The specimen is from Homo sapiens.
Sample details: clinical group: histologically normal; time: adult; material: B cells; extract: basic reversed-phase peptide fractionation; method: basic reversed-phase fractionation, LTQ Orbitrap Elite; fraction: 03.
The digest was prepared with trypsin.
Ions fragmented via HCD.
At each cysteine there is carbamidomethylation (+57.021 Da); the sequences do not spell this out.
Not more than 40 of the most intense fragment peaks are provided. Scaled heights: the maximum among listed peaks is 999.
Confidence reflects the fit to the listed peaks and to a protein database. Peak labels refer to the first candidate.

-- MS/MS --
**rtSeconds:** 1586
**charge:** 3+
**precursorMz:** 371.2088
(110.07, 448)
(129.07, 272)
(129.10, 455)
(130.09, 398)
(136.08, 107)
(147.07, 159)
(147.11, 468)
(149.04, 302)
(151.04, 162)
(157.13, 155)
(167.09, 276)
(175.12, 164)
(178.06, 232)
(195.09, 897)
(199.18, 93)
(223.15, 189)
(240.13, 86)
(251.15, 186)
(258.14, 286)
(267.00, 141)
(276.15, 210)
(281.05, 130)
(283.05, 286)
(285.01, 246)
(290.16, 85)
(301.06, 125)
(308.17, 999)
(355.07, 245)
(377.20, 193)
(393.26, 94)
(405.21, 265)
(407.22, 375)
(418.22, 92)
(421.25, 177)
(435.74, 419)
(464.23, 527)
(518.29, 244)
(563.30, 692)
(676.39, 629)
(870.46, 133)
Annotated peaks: [(147.11, "y1+ +K"), (276.15, "y2+ +E"), (377.20, "y3+ +T"), (464.23, "y4+ +S"), (563.30, "y5+ +V"), (676.39, "y6+ +I"), (407.22, "y7++ +H"), (870.46, "y8+ +G"), (435.74, "y8++"), (129.07, "b2+ +GA"), (129.10, "y1-H2O+"), (130.09, "y1-NH3+"), (258.14, "y2-H2O+"), (418.22, "b5-H2O+"), (167.09, "GH-CO internal"), (195.09, "GH internal"), (223.15, "HI-CO internal"), (251.15, "HI internal"), (308.17, "IGH internal"), (421.25, "IGHI internal"), (110.07, "imm H")]
Putative peptide: GAIGHIVSTEK (confidence 99%)
Matched intensity: 71% | Bond coverage: 9 of 10 | Protein match: WD repeat- and FYVE domain-containing protein 4 (WDFY4, Q6ZS81) | Residues: 2875-2885 | Species: Homo sapiens | Residues whose order the peaks leave open: G1-A2